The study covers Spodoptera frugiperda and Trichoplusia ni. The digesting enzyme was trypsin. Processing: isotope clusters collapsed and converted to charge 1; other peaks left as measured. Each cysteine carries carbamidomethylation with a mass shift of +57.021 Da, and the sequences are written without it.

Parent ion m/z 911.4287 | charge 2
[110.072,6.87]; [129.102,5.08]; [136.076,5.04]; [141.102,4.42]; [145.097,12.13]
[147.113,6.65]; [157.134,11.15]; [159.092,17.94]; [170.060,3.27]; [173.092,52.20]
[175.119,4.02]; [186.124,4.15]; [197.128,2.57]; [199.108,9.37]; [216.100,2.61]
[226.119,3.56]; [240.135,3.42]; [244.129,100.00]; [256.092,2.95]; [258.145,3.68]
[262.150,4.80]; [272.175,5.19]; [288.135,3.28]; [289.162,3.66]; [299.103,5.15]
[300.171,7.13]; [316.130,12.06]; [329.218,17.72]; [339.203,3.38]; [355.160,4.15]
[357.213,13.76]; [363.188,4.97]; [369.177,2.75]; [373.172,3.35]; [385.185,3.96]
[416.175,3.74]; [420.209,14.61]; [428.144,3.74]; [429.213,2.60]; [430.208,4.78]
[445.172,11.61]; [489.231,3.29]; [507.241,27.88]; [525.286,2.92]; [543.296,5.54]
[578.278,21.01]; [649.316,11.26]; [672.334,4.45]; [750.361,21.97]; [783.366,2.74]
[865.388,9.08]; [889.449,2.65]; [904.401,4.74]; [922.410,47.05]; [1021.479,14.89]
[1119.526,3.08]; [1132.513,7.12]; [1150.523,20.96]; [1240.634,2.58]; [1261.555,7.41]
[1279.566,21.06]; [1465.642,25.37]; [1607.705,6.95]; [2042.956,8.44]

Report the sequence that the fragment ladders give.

Converting the precursor at m/z 911.4287 (2+) to neutral mass gives 1820.843 Da.

y-ion ladder, read starting at the C-terminus, from H2O plus a proton (19.018):
y1 147.113: +128.095 = K
y3 363.188: +216.075 = a gap that could be D + T, or E + S
y4 420.209: +57.021 = G
y5 507.241: +87.032 = S
y6 578.278: +71.037 = A
y7 649.316: +71.038 = A
y8 750.361: +101.045 = T
y9 865.388: +115.027 = D
y10 922.410: +57.022 = G
y11 1021.479: +99.069 = V
y12 1150.523: +129.044 = E
y13 1279.566: +129.043 = E
y14 1465.642: +186.076 = W
From the last y ion up to MH+: 356.21 = a stretch that the mass alone does not identify

b series, read from the N-terminus, starting from a proton (1.007):
b2 173.092: +172.085 = a gap that could be A + T
b3 244.129: +71.037 = A
b4 357.213: +113.084 = L/I
b5 543.296: +186.083 = W
b6 672.334: +129.038 = E

Result: [172.085 Da]ALWEEVGDTAASG[216.075 Da]K, incomplete where a mass is shown. Read L as L or I.

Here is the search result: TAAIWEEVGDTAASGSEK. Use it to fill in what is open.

- TA: calculated 172.085, observed 172.085
- SE: calculated 216.075, observed 216.075
Whole peptide: calculated 1820.843 Da, measured 1820.843.

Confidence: secure, 99%
Peak assignments:
y1-H2O+ 129.10
a2+ 145.10
y1+ 147.11
immonium W 159.09
b2+ 173.09
b3-H2O+ 226.12
b3+ 244.13
y2-H2O+ 258.15
int IW-CO 272.18
int WE-CO 288.14
int IW 300.17
int WE 316.13
a4+ 329.22
b4-H2O+ 339.20
b4+ 357.21
y3+ 363.19
int VGDT 373.17
y4+ 420.21
int IWE 429.21
int WEE 445.17
y5-H2O+ 489.23
y5+ 507.24
b5-H2O+ 525.29
b5+ 543.30
y6+ 578.28
y7+ 649.32
b6+ 672.33
y8+ 750.36
b7-H2O+ 783.37
y9+ 865.39
y10-H2O+ 904.40
y10+ 922.41
y11+ 1021.48
y12-H2O+ 1132.51
y12+ 1150.52
y13-H2O+ 1261.56
y13+ 1279.57
y14+ 1465.64